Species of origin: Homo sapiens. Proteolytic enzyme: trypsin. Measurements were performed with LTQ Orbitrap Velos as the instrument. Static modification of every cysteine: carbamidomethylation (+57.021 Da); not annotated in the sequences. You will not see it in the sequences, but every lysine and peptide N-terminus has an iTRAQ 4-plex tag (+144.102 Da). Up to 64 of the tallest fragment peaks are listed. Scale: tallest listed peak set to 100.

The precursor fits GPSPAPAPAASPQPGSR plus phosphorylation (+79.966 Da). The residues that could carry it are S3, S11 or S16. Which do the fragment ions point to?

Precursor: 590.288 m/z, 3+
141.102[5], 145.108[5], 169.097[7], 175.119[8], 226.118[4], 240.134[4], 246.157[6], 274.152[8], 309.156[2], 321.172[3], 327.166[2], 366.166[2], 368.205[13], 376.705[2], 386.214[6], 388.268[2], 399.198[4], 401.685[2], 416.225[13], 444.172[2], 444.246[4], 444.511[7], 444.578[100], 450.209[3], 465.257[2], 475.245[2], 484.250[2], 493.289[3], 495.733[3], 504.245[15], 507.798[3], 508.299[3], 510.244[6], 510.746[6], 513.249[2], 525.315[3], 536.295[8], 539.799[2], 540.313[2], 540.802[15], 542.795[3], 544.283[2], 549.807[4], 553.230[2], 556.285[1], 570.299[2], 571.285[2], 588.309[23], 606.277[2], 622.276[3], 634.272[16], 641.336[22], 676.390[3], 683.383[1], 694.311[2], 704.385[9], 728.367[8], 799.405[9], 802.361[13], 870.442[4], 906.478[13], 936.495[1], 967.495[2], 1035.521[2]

The modification must be on S3, not on S11, to fit b5 at 634.272, y8 at 799.405 and b7 at 802.361. ion(s): y4 at 416.225, b5 at 634.272 and y6 at 641.336 | fits: S3 | does not fit: S16. The modification is assigned to S3: GPS[Phospho]PAPAPAASPQPGSR.

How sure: 99%
Peaks accounted for: 145.108 tag ion, 175.119 y1, 240.134 internal APA, 321.172 y6(2+), 327.166 internal PAAS, 368.205 b3-98, 399.198 y4-17, 416.225 y4, 465.257 b4-98, 475.245 y10-18(2+), 484.250 y10(2+), 536.295 b5-98, 544.283 y5, 606.277 a5, 634.272 b5, 641.336 y6, 704.385 b7-98, 728.367 y7, 799.405 y8, 802.361 b7, 870.442 y9, 967.495 y10